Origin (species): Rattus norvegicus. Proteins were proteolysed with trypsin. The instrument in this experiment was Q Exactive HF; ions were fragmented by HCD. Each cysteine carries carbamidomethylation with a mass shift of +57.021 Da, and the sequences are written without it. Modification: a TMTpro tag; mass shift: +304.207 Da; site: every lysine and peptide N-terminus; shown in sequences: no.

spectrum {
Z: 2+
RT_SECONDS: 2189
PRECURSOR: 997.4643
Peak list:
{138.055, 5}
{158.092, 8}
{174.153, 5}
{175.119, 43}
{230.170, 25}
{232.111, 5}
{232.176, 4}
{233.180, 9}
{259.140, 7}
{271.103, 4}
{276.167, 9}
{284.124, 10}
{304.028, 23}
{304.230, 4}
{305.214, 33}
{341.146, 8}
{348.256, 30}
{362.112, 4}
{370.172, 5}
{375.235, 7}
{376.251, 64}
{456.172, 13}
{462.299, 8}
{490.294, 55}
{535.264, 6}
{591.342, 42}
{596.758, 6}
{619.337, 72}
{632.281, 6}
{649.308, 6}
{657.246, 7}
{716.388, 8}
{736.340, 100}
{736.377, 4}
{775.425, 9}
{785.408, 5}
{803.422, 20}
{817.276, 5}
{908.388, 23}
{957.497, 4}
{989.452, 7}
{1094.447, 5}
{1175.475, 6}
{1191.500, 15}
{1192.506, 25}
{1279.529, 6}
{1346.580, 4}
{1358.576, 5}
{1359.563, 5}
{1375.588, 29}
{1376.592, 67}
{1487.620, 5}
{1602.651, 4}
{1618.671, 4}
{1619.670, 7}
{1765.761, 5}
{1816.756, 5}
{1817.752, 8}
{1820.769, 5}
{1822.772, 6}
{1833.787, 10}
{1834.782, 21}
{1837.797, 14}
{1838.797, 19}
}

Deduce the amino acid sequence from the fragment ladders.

For precursor m/z 997.4643 and charge 2+: neutral mass 1992.914 Da.

y ladder, starting at 19.018 for water plus a proton, read from the C-terminus:
y1 175.119: +156.101 = R
y2 276.167: +101.048 = T
y3 375.235: +99.068 = V
y4 535.264: +160.029 = C(+57.02)
y5 649.308: +114.044 = N
y6 736.340: +87.032 = S
y8 908.388: +172.048 = a gap (could be D + G, in either order)
y10 1094.447: +186.059 = a gap (could be A + D, or E + G, in either order)
y11 1191.500: +97.053 = P
y13 1375.588: +184.088 = a gap (could be P + S, in either order)
y15 1618.671: +243.083 = a gap (could be D + Q, or E + N, or G + W, in either order)
Taking the last y ion from MH+ leaves 375.25 = A with the terminal +304.21

b ions: N-terminus first, starting mass one proton (1.007):
b1 376.251: +375.244 = A with the terminal +304.21
b2 490.294: +114.043 = N
b3 619.337: +129.043 = E
b4 716.388: +97.051 = P
b5 803.422: +87.034 = S
b7 957.497: +154.075 = a gap (could be G + P, in either order)

Joining the ladders at b 957.497 and y 1094.447: 57.02 = G
Joining the ladders at b 957.497 and y 908.388: 129.04 = E

Together the steps give ANEPSPGE[gap 172.048]SNCVTR, with each open stretch written as its mass.

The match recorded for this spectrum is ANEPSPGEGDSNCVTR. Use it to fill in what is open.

GD accounts for the 172.048 gap (calc. 172.048).
The whole peptide comes to 1992.913 Da, against 1992.914 measured.

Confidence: secure
Fragment assignments:
736.340 → y6
619.337 → b3
376.251 → b1
490.294 → b2
175.119 → y1
591.342 → a3
305.214 → intact tag
348.256 → a1
1375.588 → y13
908.388 → y8
803.422 → b5
1191.500 → y11
456.172 → internal PGEGD
284.124 → internal PGE
775.425 → a5
276.167 → y2
462.299 → a2
716.388 → b4
341.146 → internal NEP
158.092 → y1-NH3
1619.670 → y15 13C
375.235 → y3
259.140 → y2-NH3
649.308 → y5
632.281 → y5-NH3
535.264 → y4
785.408 → b5-H2O
1094.447 → y10
1602.651 → b13-NH3
1618.671 → y15
362.112 → internal SNC
957.497 → b7